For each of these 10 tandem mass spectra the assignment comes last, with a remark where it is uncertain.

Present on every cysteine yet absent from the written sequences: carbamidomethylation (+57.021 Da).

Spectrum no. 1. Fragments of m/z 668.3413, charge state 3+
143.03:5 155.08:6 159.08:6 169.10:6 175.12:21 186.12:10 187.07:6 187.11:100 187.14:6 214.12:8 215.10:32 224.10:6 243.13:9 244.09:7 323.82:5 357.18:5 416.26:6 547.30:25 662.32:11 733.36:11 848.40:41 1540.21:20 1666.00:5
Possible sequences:
1. DVLENVIGTTLDADMLQR 90%
Molecular formula: C84H143N23O31S
Protein match: Uncharacterized protein (SMACR_00597, A0A8S8ZP25)
Order not fixed by the main ion series: D1-V2, L3-L11, L16-Q17
Ions assigned:
- 159.08: internal GT
- 175.12: y1
- 186.12: internal NV-CO
- 187.07: internal DA
- 187.11: a2
- 214.12: internal NV
- 215.10: b2
- 243.13: internal LE
- 244.09: internal EN
- 357.18: internal LEN
- 416.26: y3
- 547.30: y4
- 662.32: y5
- 733.36: y6
- 848.40: y7

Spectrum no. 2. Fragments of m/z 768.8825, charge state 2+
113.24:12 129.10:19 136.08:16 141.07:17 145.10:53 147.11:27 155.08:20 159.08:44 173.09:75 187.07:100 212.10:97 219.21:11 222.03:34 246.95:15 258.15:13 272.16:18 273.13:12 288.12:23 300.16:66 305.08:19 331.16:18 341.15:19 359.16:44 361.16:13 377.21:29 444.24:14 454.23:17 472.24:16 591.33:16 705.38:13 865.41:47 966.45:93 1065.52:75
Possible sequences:
1. ATGEIVTCNTITEK 99%
Molecular formula: C63H109N17O25S
Protein match: 60S ribosomal protein L20 (SMACR_04642, A0A8S8ZD50)
Order not fixed by the main ion series: A1-T2, G3-E4, T10-I11, T12-E13
Ions assigned:
- 129.10: y1-H2O
- 141.07: internal TG-H2O
- 145.10: a2
- 147.11: y1
- 155.08: b2-H2O
- 159.08: internal TG
- 173.09: b2
- 187.07: internal GE
- 212.10: b3-H2O
- 258.15: y2-H2O
- 288.12: internal TGE
- 300.16: internal GEI
- 341.15: b4-H2O
- 359.16: b4
- 377.21: y3
- 444.24: a5
- 454.23: b5-H2O
- 472.24: b5
- 591.33: y5
- 705.38: y6
- 865.41: y7
- 966.45: y8
- 1065.52: y9

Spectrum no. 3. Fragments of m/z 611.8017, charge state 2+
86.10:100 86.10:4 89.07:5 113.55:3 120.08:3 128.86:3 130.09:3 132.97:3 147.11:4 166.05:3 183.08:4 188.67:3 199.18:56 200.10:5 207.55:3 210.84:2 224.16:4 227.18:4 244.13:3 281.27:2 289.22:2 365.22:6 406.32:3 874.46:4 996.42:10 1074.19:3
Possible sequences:
1. LIGSNDEEFAK 90%
Molecular formula: C53H83N13O20
Protein match: MAP kinase kinase kinase (SMACR_02801, A0A8S9A2N4)
Order not fixed by the main ion series: G3-E8, F9-A10
Ions assigned:
- 86.10: immonium L/I
- 120.08: immonium F
- 130.09: y1-NH3
- 147.11: y1
- 199.18: a2
- 227.18: b2
- 365.22: y3
- 996.42: y9

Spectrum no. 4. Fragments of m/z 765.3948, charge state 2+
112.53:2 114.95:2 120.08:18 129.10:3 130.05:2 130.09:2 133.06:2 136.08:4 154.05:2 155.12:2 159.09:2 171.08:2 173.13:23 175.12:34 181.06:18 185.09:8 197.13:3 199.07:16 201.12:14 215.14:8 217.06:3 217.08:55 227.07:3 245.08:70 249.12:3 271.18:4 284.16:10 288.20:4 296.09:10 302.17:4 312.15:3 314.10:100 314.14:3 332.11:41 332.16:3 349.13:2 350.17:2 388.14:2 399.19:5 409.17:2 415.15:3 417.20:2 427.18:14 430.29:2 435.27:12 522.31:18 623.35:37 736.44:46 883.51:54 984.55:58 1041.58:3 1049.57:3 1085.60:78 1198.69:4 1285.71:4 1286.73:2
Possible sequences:
1. DESLTTFLTSFIR 99%
Molecular formula: C69H108N16O23
Protein match: CUE domain-containing protein (SMACR_05896, A0A8S8ZTY3)
Order not fixed by the main ion series: D1-E2
Ions assigned:
- 120.08: immonium F
- 173.13: internal SL-CO
- 175.12: y1
- 197.13: internal LT-H2O
- 201.12: internal SL
- 215.14: internal LT
- 217.08: a2
- 227.07: b2-H2O
- 245.08: b2
- 249.12: internal TF
- 271.18: y2-NH3
- 284.16: internal SLT-H2O
- 288.20: y2
- 302.17: internal SLT
- 314.10: b3-H2O
- 332.11: b3
- 350.17: internal TTF
- 427.18: b4-H2O
- 435.27: y3
- 522.31: y4
- 623.35: y5
- 736.44: y6
- 883.51: y7
- 984.55: y8
- 1085.60: y9
- 1198.69: y10
- 1285.71: y11

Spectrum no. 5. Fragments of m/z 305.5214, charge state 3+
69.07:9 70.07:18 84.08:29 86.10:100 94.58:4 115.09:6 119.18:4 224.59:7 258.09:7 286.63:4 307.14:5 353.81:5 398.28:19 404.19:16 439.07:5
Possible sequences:
1. KGVIIPCK 90%
Molecular formula: C41H75N11O10S
Protein match: Biotin carboxylase (SMACR_09567, A0A8S8ZG96)
Order not fixed by the main ion series: K1-I4, C7-K8
Ions assigned:
- 70.07: immonium P
- 84.08: immonium K-NH3
- 86.10: immonium L/I
- 258.09: internal PC
- 307.14: y2
- 398.28: b4
- 404.19: y3

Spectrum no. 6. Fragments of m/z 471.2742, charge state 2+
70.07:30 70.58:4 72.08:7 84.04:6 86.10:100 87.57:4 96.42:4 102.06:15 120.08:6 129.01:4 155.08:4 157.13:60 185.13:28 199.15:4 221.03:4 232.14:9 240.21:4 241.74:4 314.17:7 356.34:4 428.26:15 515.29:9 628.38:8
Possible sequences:
1. ALELSPVGR 99%
Molecular formula: C41H72N12O13
Protein match: IMP-specific 5'-nucleotidase 1 (SMACR_05391, A0A8S8ZNF0)
Order not fixed by the main ion series: A1-L2, P6-V7, G8-R9
Ions assigned:
- 70.07: immonium P
- 72.08: immonium V
- 84.04: immonium E-H2O
- 86.10: immonium L/I
- 102.06: immonium E
- 157.13: a2
- 185.13: b2
- 232.14: y2
- 314.17: b3
- 428.26: y4
- 515.29: y5
- 628.38: y6

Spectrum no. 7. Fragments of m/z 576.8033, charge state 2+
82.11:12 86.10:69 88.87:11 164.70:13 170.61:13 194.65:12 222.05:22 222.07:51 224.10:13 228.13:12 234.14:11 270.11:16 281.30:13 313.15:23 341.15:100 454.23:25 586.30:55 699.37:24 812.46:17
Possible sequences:
1. (pyro)-QSAALIASGHSK 90%
Molecular formula: C49H81N15O17
Protein match: Eukaryotic translation initiation factor 3 subunit A (TIF32, A0A8S8ZVP5)
Order not fixed by the main ion series: Q1-A3, A7-H10, S11-K12
Ions assigned:
- 86.10: immonium L/I
- 234.14: y2
- 270.11: b3
- 313.15: a4
- 341.15: b4
- 454.23: b5
- 586.30: y6
- 699.37: y7
- 812.46: y8

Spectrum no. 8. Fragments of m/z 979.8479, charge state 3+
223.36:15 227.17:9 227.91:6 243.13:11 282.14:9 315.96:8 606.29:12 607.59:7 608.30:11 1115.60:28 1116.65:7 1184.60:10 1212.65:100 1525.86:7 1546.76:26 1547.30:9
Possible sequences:
1. KLETGLEADQVLIEDAPPSPIIGSTTSR 60%
Ions assigned:
- 227.17: internal LI
- 243.13: internal LE
- 282.14: internal PPS
- 608.30: y6
- 1115.60: y11
- 1184.60: b11
- 1212.65: y12

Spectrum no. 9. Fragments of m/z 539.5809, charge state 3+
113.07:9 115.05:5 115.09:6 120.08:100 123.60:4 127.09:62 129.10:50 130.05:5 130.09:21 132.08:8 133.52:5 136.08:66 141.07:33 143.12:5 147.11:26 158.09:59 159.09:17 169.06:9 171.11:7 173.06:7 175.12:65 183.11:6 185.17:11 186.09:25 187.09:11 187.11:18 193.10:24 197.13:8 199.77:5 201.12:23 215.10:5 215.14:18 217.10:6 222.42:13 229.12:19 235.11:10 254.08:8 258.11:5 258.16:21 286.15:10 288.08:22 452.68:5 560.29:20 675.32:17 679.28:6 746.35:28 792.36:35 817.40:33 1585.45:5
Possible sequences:
1. NADGDLDVAADFTHR 90%
Molecular formula: C67H101N21O26
Protein match: PRO11 (pro11, A0A8S8ZGG8)
Order not fixed by the main ion series: N1-A2, D3-V8, F12-H14
Ions assigned:
- 120.08: immonium F
- 158.09: a2
- 169.06: b2-NH3
- 175.12: y1
- 186.09: b2
- 258.11: internal AAD
- 288.08: internal DGD
- 560.29: y4
- 675.32: y5
- 746.35: y6
- 817.40: y7

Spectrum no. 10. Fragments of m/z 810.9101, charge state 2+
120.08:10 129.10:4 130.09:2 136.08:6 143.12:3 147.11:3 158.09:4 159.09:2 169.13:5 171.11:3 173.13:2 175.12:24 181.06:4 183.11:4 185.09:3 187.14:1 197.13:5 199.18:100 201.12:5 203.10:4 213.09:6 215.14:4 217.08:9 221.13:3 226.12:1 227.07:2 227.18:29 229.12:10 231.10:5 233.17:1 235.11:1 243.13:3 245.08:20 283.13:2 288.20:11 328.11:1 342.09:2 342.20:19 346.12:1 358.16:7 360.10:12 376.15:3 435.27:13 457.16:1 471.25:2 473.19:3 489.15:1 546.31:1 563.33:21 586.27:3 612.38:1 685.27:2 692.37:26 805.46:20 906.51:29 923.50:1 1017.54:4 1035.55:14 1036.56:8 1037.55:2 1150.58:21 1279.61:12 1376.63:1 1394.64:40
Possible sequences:
1. LLDEDETLEQFLR 99%
Molecular formula: C71H113N17O26
Protein match: Fimbrin (SMACR_06170, A0A8S8ZRL9)
Order not fixed by the main ion series: none
Ions assigned:
- 120.08: immonium F
- 158.09: y1-NH3
- 175.12: y1
- 187.14: internal TL-CO
- 197.13: internal TL-H2O
- 199.18: a2
- 201.12: internal LD-CO
- 203.10: internal ET-CO
- 213.09: internal ET-H2O
- 215.14: internal TL
- 217.08: internal DE-CO
- 227.07: internal DE-H2O
- 227.18: b2
- 229.12: internal LD
- 231.10: internal ET
- 243.13: internal LE
- 245.08: internal DE
- 288.20: y2
- 328.11: internal DET-H2O
- 342.09: internal DED-H2O
- 342.20: b3
- 346.12: internal DET
- 358.16: internal LDE
- 360.10: internal DED
- 435.27: y3
- 471.25: b4
- 473.19: internal LDED
- 489.15: internal DEDE
- 563.33: y4
- 586.27: b5
- 692.37: y5
- 805.46: y6
- 906.51: y7
- 1017.54: y8-H2O
- 1035.55: y8
- 1150.58: y9
- 1279.61: y10
- 1376.63: y11-H2O
- 1394.64: y11

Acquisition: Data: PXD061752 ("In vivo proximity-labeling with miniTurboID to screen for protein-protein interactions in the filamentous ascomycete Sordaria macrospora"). Source organism: Sordaria macrospora. Proximity labeling (BioID) with a smaller miniTurboID biotin ligase was tested in the filamentous fungus Sordaria macrospora, using the STRIPAK interactor SCI1 as bait. Strains expressing SCI1-TurboID, SCI1-miniTurboID (complementing a sci1 deletion) or free TurboID (control) were grown in three biological replicates, and biotinylated proteins were enriched and identified by label-free LC-MS. Digestion: trypsin. The instrument used was Q Exactive HF. Fragment peaks have been charge-reduced to 1+ wherever their charge could be determined.